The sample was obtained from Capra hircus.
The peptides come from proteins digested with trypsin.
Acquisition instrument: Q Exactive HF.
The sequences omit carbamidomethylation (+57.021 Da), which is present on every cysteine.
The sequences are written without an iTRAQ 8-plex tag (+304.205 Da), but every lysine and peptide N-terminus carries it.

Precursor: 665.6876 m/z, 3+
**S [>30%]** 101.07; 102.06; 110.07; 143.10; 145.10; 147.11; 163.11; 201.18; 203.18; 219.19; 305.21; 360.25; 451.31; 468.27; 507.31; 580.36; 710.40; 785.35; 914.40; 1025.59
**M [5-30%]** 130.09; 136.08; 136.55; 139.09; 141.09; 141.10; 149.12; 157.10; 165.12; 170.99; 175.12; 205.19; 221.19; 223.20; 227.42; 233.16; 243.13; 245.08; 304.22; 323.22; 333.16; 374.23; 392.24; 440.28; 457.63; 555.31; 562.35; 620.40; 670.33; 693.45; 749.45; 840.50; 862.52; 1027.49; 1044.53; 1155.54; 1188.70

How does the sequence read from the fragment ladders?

The precursor m/z of 665.6876 at charge 3+ translates to a neutral mass of 1994.041 Da.

Take water plus a proton (19.018) as the start and read the y series from the C-terminus:
y1 451.31: +432.29 = K(+304.21)
y2 580.36: +129.05 = E
y3 693.45: +113.09 = L/I
y4 840.50: +147.05 = F
From the last y ion up to MH+: 1154.55 = a stretch that the mass alone does not identify

b ladder (N-terminus first), start = proton (1.007):
b1 392.24: +391.23 = S with the terminal +304.21
b2 555.31: +163.07 = Y
b3 670.33: +115.02 = perhaps D
b4 785.35: +115.02 = D
b5 914.40: +129.05 = E
b6 1027.49: +113.09 = L/I
b7 1155.54: +128.05 = Q

What the steps support is SY[gap 115.02]DELQFLEK; they leave the rest open. Mass does not tell L from I, so L stands for either.

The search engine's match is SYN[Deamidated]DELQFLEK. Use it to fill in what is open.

N[Deamidated] accounts for the 115.02 gap (calc. 115.027).
Calculated mass 1994.046 Da; observed 1994.041 Da.

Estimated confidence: high, 99%
Annotated peaks:
101.07: imm Q
102.06: imm E
136.08: imm Y
305.21: tag ion
392.24: b1
451.31: y1
555.31: b2
562.35: y2-18
580.36: y2
670.33: b3
693.45: y3
785.35: b4
840.50: y4
914.40: b5
1027.49: b6
1155.54: b7